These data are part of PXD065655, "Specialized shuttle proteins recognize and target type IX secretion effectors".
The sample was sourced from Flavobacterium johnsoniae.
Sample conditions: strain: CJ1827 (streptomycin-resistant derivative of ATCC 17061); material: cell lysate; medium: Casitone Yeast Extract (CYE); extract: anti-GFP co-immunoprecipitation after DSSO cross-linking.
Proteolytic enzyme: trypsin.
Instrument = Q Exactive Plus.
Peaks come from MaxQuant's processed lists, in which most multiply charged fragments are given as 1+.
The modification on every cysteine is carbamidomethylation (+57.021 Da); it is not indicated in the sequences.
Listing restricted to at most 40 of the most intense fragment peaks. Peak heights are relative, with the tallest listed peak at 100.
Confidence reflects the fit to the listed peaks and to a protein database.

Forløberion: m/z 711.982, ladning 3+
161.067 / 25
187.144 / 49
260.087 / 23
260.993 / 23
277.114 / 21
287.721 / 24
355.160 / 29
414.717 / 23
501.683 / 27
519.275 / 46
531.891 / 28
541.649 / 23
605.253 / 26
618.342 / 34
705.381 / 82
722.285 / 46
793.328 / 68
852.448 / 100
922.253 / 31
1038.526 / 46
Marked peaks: 519.275 y5, 618.342 y6, 705.381 y7, 852.448 y8, 1038.526 y10, 722.285 b6, 793.328 b7, 260.087 internal DSG
ID: M[Oxidation]IM[Oxidation]GEQATDSGEFSVGDTVK
Estimated probability: 90%
Also possible: nothing close
Chemical formula: C87H140N22O36S2 | Calculated monoisotopic mass: 2132.9242 Da | Measured neutral mass: 2132.924 Da | Order not shown by the fragments: M1-Q6, T8-S10, G11-E12, G16-K20